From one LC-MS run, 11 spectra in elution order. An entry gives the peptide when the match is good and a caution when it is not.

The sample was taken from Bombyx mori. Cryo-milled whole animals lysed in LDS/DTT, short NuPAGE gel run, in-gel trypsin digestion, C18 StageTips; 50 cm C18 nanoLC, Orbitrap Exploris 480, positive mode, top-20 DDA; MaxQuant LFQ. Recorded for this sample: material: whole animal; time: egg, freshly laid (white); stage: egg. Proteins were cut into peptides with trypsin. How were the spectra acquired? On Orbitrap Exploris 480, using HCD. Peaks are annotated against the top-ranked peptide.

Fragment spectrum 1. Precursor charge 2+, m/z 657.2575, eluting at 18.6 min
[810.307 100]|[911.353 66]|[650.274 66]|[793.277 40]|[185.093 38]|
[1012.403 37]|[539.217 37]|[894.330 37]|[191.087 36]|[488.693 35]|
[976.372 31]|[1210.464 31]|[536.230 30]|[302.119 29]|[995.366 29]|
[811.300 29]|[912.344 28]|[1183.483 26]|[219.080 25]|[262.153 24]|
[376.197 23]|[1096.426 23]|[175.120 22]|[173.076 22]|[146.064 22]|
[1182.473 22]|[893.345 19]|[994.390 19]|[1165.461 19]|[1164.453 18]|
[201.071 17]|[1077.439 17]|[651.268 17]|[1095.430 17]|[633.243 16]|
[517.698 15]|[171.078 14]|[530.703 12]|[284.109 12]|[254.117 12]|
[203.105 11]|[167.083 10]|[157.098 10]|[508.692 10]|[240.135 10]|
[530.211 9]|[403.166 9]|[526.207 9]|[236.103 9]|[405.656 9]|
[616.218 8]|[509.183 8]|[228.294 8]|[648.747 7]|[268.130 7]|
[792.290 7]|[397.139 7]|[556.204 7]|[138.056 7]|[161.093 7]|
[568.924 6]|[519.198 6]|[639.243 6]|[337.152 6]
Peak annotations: 175.12 y1, 262.15 y2, 376.20 y3, 536.23 y4, 650.27 y5, 810.31 y6, 405.66 y6^2+, 911.35 y7, 1012.40 y8, 1095.43 y9, 1182.47 y10, 219.08 b2, 302.12 b3, 403.17 b4, 519.20 y4-NH3, 633.24 y5-NH3, 792.29 y6-H2O, 793.28 y6-NH3, 397.14 y6-NH3^2+, 893.35 y7-H2O, 894.33 y7-NH3, 994.39 y8-H2O, 995.37 y8-NH3, 1077.44 y9-H2O, 539.22 y9-H2O^2+, 1164.45 y10-H2O, 201.07 b2-H2O, 284.11 b3-H2O, 191.09 a2, 648.75 precursor-NH3^2+, 157.10 int. T(-18.01)T-CO, 167.08 int. T(-18.01)T-H2O, 171.08 int. ST(-18.01), 185.09 int. T(-18.01)T, 203.11 int. TT, 1165.46 y10-H2O 13C, 1183.48 y10 13C
Proposed peptide: MST(-18.01)TTC(+57.02)NC(+57.02)NSR (prob. 0.85)
Monoisotopic mass: 1312.4958 Da
Cleavages seen: 10 of 10
Precursor neutral mass: 1312.500 Da

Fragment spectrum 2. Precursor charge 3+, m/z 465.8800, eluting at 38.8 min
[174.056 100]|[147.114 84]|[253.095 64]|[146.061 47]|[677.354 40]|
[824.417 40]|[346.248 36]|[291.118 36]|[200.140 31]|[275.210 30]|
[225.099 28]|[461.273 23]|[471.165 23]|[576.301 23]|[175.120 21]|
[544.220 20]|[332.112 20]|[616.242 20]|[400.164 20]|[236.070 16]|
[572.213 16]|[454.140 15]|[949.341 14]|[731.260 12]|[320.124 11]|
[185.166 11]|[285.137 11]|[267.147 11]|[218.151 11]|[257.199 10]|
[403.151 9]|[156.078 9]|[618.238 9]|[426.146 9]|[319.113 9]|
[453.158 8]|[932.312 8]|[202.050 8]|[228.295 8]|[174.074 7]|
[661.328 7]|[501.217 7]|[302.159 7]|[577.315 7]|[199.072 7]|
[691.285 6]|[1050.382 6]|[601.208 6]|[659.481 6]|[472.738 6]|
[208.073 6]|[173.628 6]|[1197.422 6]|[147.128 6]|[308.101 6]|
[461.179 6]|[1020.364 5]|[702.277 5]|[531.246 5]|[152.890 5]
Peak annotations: 147.11 y1, 275.21 y2, 346.25 y3, 173.63 y3^2+, 461.27 y4, 576.30 y5, 677.35 y6, 824.42 y7, 320.12 b2, 572.21 b4, 1050.38 b8, 257.20 y2-H2O, 472.74 y8-NH3^2+, 544.22 a4, 332.11 int. TDD, 400.16 int. DHF, 403.15 int. TDDA, 471.17 int. W(+31.99)DH, 618.24 int. W(+31.99)DHF
Proposed peptide: TW(+31.99)DHFTDDAKK (prob. 0.85)
Monoisotopic mass: 1394.6103 Da
Cleavages seen: 8 of 10
Precursor neutral mass: 1394.618 Da

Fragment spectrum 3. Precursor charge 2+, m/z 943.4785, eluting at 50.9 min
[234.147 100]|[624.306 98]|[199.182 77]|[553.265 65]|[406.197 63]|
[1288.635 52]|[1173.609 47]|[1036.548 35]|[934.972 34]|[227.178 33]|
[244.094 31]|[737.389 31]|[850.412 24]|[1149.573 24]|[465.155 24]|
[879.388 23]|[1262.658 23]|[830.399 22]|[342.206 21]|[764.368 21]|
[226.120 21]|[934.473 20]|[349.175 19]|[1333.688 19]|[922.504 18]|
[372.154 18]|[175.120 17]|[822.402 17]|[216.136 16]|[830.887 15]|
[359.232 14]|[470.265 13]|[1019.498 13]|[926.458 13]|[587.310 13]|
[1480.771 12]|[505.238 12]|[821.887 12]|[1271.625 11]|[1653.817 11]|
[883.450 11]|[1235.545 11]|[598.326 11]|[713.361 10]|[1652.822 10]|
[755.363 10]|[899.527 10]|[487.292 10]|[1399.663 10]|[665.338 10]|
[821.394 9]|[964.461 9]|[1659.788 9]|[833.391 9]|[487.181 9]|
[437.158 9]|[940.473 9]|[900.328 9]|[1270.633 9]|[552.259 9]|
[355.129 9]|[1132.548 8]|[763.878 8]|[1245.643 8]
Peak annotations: 234.15 y2, 349.18 y3, 406.20 y4, 553.27 y5, 624.31 y6, 737.39 y7, 1288.64 y11, 1659.79 y14, 830.40 y14^2+, 227.18 b2, 342.21 b3, 470.27 b4, 598.33 b5, 1149.57 b9, 1262.66 b10, 1333.69 b11, 1480.77 b12, 1652.82 b14, 216.14 y2-H2O, 1270.63 y11-H2O, 1271.63 y11-NH3, 1399.66 y12-NH3, 763.88 y13-H2O^2+, 764.37 y13-NH3^2+, 821.39 y14-H2O^2+, 821.89 y14-NH3^2+, 1132.55 b9-NH3, 1245.64 b10-NH3, 199.18 a2, 934.47 precursor-H2O^2+, 934.97 precursor-NH3^2+, 244.09 int. DQ, 372.15 int. DQQ, 552.26 int. NHNK(+58.01), 1653.82 b14 13C
Proposed peptide: LIDQQNHNK(+58.01)IAFGDSK (prob. 0.70)
Precursor neutral mass: 1884.942 Da

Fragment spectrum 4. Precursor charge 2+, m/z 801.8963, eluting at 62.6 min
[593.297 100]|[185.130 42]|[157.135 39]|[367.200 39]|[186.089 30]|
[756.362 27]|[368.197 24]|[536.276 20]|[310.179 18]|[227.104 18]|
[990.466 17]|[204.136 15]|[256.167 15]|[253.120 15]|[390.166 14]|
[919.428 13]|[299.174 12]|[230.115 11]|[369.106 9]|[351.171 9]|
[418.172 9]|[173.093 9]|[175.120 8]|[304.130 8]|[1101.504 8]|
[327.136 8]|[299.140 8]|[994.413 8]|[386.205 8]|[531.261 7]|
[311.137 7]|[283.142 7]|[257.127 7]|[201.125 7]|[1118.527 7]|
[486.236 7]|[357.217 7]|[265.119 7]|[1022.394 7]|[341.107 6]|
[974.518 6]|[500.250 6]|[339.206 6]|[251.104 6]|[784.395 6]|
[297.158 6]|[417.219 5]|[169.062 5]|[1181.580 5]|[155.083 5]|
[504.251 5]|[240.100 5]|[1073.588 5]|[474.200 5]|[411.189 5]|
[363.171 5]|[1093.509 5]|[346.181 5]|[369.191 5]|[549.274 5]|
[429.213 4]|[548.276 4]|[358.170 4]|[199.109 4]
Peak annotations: 204.14 y1, 367.20 y2, 593.30 y4, 756.36 y5, 919.43 y6, 990.47 y7, 1118.53 y8, 185.13 b2, 256.17 b3, 357.22 b4, 1101.50 y8-NH3, 339.21 b4-H2O, 157.14 a2, 155.08 int. AT-H2O, 173.09 int. AT, 199.11 int. PE-CO, 227.10 int. PE, 230.12 int. TQ, 257.13 int. QQ, 299.14 int. YY-CO, 327.14 int. YY, 363.17 int. QAY, 390.17 int. YPE, 429.21 int. ATQQ
Proposed peptide: ALATQQAYYPEYK(+57.02) (prob. 0.75)
Precursor neutral mass: 1601.778 Da

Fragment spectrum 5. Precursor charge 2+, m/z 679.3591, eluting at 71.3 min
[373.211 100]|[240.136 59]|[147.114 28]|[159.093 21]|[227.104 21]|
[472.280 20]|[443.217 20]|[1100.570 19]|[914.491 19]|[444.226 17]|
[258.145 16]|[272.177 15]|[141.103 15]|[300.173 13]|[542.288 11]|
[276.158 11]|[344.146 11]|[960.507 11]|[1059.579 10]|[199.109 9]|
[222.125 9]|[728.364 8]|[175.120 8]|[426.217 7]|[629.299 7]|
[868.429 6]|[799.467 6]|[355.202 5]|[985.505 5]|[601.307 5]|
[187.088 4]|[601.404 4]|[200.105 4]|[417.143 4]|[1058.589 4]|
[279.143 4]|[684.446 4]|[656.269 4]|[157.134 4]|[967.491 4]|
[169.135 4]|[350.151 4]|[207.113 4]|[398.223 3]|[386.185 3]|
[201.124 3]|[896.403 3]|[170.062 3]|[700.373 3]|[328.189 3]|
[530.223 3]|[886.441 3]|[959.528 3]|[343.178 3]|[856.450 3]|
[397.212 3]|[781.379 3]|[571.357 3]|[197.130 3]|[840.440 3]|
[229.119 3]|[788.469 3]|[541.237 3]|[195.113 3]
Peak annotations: 147.11 y1, 276.16 y2, 373.21 y3, 472.28 y4, 799.47 y7, 914.49 y8, 1100.57 y9, 258.15 b2, 444.23 b3, 886.44 b7, 985.51 b8, 355.20 y3-H2O, 240.14 b2-H2O, 426.22 b3-H2O, 656.27 b5-H2O, 868.43 b7-H2O, 967.49 b8-H2O, 169.14 int. VP-CO, 197.13 int. VP, 199.11 int. PE-CO, 201.12 int. DL-CO, 227.10 int. PE, 229.12 int. DL, 328.19 int. DLV, 344.15 int. N(+0.98)DL, 417.14 int. WN(+0.98)D, 443.22 int. N(+0.98)DLV, 159.09 immonium W
Proposed peptide: EKWN(+0.98)DLVVPEK (prob. 0.99)
Monoisotopic mass: 1356.6925 Da
Cleavages seen: 7 of 10
Precursor neutral mass: 1356.704 Da

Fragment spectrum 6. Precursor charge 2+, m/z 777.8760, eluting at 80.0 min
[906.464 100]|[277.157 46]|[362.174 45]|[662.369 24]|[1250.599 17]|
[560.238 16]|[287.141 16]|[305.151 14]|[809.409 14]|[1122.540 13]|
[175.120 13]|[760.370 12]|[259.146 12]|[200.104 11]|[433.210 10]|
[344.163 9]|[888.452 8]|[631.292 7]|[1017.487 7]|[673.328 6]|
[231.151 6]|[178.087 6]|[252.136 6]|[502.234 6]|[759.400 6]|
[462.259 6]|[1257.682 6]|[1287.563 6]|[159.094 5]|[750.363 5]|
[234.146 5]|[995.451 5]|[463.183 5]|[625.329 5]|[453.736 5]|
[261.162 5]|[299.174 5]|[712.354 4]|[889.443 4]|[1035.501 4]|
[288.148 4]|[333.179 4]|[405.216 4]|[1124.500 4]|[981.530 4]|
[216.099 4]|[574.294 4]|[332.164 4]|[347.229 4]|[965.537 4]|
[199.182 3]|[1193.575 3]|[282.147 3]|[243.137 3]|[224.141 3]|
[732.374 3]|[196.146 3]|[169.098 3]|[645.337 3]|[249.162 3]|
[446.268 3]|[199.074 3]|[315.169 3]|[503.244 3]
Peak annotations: 234.15 y2, 347.23 y3, 462.26 y4, 625.33 y5, 712.35 y6, 809.41 y7, 906.46 y8, 453.74 y8^2+, 1035.50 y9, 1122.54 y10, 1193.58 y11, 1250.60 y12, 305.15 b2, 362.17 b3, 433.21 b4, 888.45 y8-H2O, 889.44 y8-NH3, 1017.49 y9-H2O, 287.14 b2-H2O, 344.16 b3-H2O, 502.23 b5-H2O, 277.16 a2, 405.22 a4, 216.10 int. GAS, 282.15 int. PPS, 463.18 int. PSYD, 560.24 int. PPSYD, 673.33 int. PPSYDL
Proposed peptide: (+42.01)-VYGASEPPSYDLSK (prob. 0.85)
Monoisotopic mass: 1553.7250 Da
Cleavages seen: 11 of 13
Precursor neutral mass: 1553.737 Da

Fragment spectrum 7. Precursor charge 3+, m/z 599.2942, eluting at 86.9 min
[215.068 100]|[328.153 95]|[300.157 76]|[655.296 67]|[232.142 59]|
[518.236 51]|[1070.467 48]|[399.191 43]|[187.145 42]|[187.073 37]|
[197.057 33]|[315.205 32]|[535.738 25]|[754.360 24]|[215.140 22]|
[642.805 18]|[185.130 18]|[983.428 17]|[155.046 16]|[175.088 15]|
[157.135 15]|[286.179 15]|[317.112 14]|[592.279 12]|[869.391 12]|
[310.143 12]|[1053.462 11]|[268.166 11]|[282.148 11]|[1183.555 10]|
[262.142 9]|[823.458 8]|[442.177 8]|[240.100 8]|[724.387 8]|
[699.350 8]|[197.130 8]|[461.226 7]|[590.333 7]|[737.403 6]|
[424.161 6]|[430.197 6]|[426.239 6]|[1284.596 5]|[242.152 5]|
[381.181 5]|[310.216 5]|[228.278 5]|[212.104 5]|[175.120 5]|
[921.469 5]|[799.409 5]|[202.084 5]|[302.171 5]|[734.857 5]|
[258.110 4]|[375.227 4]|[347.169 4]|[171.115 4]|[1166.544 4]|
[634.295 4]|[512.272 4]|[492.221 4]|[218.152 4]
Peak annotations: 175.12 y1, 232.14 y2, 347.17 y3, 518.24 y5, 655.30 y6, 754.36 y7, 869.39 y8, 983.43 y9, 492.22 y9^2+, 1070.47 y10, 535.74 y10^2+, 1183.56 y11, 592.28 y11^2+, 1284.60 y12, 642.81 y12^2+, 699.35 y13^2+, 734.86 y14^2+, 215.07 b2, 328.15 b3, 399.19 b4, 512.27 b5, 634.30 y12-NH3^2+, 197.06 b2-H2O, 310.14 b3-H2O, 381.18 b4-H2O, 187.07 a2, 300.16 a3, 157.14 int. LA-CO, 171.12 int. GL, 185.13 int. LA, 187.15 int. LT-CO, 197.13 int. LT-H2O, 202.08 int. SN, 215.14 int. LT, 242.15 int. GLA, 268.17 int. ALT-H2O, 286.18 int. ALT, 302.17 int. TLS, 317.11 int. SND, 424.16 int. HGND, 430.20 int. LSND
Proposed peptide: (+42.01)-DGLALTLSNDVHGNDGR (prob. 0.85)
Monoisotopic mass: 1794.8497 Da
Cleavages seen: 14 of 16
Precursor neutral mass: 1794.861 Da

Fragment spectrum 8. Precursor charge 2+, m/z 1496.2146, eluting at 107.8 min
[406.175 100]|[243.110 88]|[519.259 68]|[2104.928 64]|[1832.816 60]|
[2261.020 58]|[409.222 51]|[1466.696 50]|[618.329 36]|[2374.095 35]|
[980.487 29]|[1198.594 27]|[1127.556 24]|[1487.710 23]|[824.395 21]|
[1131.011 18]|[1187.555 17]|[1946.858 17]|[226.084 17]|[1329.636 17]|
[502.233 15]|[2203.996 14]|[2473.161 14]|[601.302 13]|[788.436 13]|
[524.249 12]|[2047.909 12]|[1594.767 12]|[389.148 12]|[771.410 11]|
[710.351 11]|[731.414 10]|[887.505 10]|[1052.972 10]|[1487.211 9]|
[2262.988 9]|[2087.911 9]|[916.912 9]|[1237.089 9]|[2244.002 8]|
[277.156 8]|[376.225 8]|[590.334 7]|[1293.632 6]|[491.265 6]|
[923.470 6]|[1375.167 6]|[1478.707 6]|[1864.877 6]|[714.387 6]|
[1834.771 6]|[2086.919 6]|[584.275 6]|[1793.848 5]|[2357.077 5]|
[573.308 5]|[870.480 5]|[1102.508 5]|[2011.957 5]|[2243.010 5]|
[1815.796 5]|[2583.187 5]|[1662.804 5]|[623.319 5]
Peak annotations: 409.22 y3, 524.25 y4, 623.32 y5, 710.35 y6, 824.40 y7, 923.47 y8, 980.49 y9, 1127.56 y10, 1198.59 y11, 1329.64 y12, 1466.70 y13, 1832.82 y17, 916.91 y17^2+, 1946.86 y18, 2047.91 y19, 2104.93 y20, 1052.97 y20^2+, 2204.00 y21, 1102.51 y21^2+, 2261.02 y22, 1131.01 y22^2+, 2374.10 y23, 1187.56 y23^2+, 2473.16 y24, 1237.09 y24^2+, 1293.63 y25^2+, 1375.17 y26^2+, 243.11 b2, 406.18 b3, 519.26 b4, 618.33 b5, 731.41 b6, 788.44 b7, 887.51 b8, 1662.80 b16, 1793.85 b17, 1864.88 b18, 2011.96 b19, 1815.80 y17-NH3, 2086.92 y20-H2O, 2087.91 y20-NH3, 2243.01 y22-H2O, 2244.00 y22-NH3, 2357.08 y23-NH3, 226.08 b2-NH3, 389.15 b3-NH3, 502.23 b4-NH3, 601.30 b5-NH3, 714.39 b6-NH3, 771.41 b7-NH3, 870.48 b8-NH3, 491.27 a4, 590.33 a5, 1487.21 precursor-H2O^2+, 1487.71 precursor-NH3^2+, 277.16 int. YL, 376.23 int. YLV
Proposed peptide: NQYLVLGVGTNPN(-17.03)GDHMAFGVNSVDSFR (prob. 0.70)
Precursor neutral mass: 2990.415 Da

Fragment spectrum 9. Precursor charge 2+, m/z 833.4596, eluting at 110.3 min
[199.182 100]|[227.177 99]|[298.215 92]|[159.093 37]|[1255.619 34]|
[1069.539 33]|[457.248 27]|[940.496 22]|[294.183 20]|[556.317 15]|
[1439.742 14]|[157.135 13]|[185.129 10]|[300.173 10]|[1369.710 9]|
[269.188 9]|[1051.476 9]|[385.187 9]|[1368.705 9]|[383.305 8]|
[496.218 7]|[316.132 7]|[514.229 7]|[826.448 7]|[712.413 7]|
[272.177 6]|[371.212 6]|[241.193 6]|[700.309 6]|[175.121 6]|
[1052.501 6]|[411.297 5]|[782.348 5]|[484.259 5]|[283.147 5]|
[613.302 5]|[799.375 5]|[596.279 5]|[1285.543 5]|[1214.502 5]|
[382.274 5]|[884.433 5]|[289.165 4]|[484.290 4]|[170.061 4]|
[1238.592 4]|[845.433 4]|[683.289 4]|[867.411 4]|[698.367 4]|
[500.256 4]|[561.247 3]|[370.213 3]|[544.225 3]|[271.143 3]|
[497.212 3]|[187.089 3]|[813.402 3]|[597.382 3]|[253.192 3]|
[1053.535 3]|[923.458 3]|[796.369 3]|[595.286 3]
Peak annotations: 294.18 y2, 457.25 y3, 556.32 y4, 712.41 y5, 826.45 y6, 940.50 y7, 1069.54 y8, 1255.62 y9, 1368.71 y10, 1439.74 y11, 227.18 b2, 298.22 b3, 411.30 b4, 597.38 b5, 1238.59 y9-NH3, 199.18 a2, 383.31 a4, 157.14 int. IA-CO, 185.13 int. IA, 271.14 int. NK(+27.99), 272.18 int. LW-CO, 300.17 int. LW, 316.13 int. WE, 370.21 int. NK(+27.99)V, 371.21 int. ALW, 385.19 int. NNK(+27.99), 500.26 int. ALWE, 514.23 int. ENNK(+27.99), 159.09 immonium W, 1369.71 y10 13C
Proposed peptide: LIALWENNK(+27.99)VYFK (prob. 0.90)
Monoisotopic mass: 1664.8926 Da
Cleavages seen: 10 of 12
Precursor neutral mass: 1664.905 Da

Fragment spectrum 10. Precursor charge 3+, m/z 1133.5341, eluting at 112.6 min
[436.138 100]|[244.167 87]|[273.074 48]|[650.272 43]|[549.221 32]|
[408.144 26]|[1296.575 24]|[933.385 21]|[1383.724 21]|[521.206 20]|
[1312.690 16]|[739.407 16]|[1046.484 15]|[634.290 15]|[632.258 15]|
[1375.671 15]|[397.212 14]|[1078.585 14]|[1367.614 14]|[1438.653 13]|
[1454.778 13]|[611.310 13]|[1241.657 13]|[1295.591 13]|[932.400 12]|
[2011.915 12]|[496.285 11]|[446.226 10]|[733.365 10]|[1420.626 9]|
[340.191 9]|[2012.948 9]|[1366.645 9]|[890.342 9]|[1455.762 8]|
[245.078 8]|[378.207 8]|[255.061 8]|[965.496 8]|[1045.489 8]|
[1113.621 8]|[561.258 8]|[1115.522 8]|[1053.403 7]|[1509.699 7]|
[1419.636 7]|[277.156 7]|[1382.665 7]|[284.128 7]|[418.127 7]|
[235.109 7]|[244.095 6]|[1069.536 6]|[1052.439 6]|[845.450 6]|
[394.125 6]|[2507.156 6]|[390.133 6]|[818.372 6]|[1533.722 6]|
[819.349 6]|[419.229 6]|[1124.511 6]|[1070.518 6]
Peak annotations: 244.17 y2, 446.23 y4, 818.37 y7, 932.40 y8, 1045.49 y9, 1295.59 y11, 273.07 b2, 436.14 b3, 549.22 b4, 650.27 b5, 933.39 b8, 1046.48 b9, 1419.64 y13-H2O, 1420.63 y13-NH3, 1366.65 y25-NH3^2+, 255.06 b2-H2O, 418.13 b3-H2O, 632.26 b5-H2O, 245.08 a2, 408.14 a3, 235.11 int. YA, 244.10 int. NE, 277.16 int. YL, 284.13 int. PEG, 340.19 int. PEL, 378.21 int. YLT, 397.21 int. PEGL, 419.23 int. LYAA, 611.31 int. PEGLVD
Proposed peptide: (+42.01)-DDYLTPEGLVDKPELYAAAYSLNEENSDPK (prob. 0.40)
Precursor neutral mass: 3397.580 Da

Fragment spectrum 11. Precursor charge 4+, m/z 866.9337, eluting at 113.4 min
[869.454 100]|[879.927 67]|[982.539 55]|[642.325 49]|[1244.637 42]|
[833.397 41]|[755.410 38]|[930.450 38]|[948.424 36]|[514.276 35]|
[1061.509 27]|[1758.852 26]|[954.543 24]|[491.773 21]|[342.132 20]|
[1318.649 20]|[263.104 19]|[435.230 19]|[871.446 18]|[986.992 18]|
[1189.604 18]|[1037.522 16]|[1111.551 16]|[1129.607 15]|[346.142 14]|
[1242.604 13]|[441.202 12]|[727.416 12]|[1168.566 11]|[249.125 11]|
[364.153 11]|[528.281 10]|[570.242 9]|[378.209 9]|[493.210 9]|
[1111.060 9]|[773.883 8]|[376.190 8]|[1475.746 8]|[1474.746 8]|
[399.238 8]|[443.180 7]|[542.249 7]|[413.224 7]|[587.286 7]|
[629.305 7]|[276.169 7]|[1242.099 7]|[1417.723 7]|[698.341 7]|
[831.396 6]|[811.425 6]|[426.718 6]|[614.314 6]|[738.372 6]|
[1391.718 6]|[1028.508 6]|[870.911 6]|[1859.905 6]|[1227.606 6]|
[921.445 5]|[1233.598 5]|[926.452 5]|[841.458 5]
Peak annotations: 276.17 y2, 413.22 y3, 514.28 y4, 629.31 y5, 833.40 y7, 948.42 y8, 1061.51 y9, 1189.60 y10, 1318.65 y11, 1417.72 y12, 773.88 y13^2+, 831.40 y14^2+, 1758.85 y15, 879.93 y15^2+, 1859.91 y16, 930.45 y16^2+, 986.99 y17^2+, 1037.52 y18^2+, 1111.06 y19^2+, 1168.57 y20^2+, 1242.10 y21^2+, 399.24 b3, 528.28 b4, 642.33 b5, 755.41 b6, 378.21 b6^2+, 869.45 b7, 435.23 b7^2+, 982.54 b8, 491.77 b8^2+, 1129.61 b9, 1244.64 b10, 1391.72 b11, 921.45 y16-H2O^2+, 1028.51 y18-H2O^2+, 426.72 b7-NH3^2+, 1227.61 b10-NH3, 614.31 b10-NH3^2+, 1474.75 b12-H2O, 727.42 a6, 841.46 a7, 954.54 a8, 249.13 int. FT, 263.10 int. FD, 342.13 int. PDE, 346.14 int. DFT-H2O, 364.15 int. DFT, 376.19 int. IFD, 441.20 int. PDEV, 443.18 int. TPDE, 570.24 int. PDEVE, 698.34 int. PDEVEK, 1242.60 y21^2+ 13C, 1475.75 b12-H2O 13C
Proposed peptide: RLEENINIFDFTLTPDEVEKIN(+0.98)GFDTHTR (prob. 0.99)
Monoisotopic mass: 3463.6896 Da
Cleavages seen: 24 of 28
Precursor neutral mass: 3463.706 Da